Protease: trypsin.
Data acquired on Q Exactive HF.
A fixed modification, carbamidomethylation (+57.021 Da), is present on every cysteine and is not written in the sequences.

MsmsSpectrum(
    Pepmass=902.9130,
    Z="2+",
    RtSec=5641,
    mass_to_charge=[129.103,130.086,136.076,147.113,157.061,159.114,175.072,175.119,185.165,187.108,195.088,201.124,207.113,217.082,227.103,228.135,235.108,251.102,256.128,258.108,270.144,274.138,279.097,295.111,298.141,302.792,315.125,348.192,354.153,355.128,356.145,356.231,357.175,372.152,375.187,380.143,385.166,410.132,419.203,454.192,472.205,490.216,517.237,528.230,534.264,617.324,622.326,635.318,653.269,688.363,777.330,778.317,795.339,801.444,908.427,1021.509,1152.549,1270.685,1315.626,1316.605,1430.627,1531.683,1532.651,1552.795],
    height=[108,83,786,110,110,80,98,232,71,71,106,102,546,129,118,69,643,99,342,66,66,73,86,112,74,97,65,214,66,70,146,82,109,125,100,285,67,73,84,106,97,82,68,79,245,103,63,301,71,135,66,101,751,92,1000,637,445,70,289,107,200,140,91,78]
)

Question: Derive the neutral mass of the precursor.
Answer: It comes to 1803.811 Da, via (m/z − 1.00728) × 2.

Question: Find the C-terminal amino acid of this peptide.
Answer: Arginine (R)

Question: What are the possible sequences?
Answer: {"SSVTDYMIICTGTSNR": 0.99}

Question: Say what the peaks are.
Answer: Imm-Y 136.08; b2-H2O 157.06; int(SV-CO) 159.11; b2 175.07; y1 175.12; int(SV) 187.11; int(VT) 201.12; int(TD) 217.08; int(DY-CO) 251.10; b3-H2O 256.13; b3 274.14; int(DY) 279.10; int(YM) 295.11; b4-H2O 357.18; b4 375.19; int(TDY) 380.14; b5-H2O 472.21; b5 490.22; y5-NH3 517.24; y5 534.26; y6 635.32; b6 653.27; y7-H2O 777.33; y7-NH3 778.32; y7 795.34; y8 908.43; y9 1021.51; y10 1152.55; y11 1315.63; y12 1430.63; y13 1531.68
Another precursor seems to contribute: AYIVSQGHLIAHGSPEEILANEQVK/3 at m/z 901.81, with y1 147.11; b2 235.11; b3 348.19; y5 617.32; y6 688.36; y7 801.44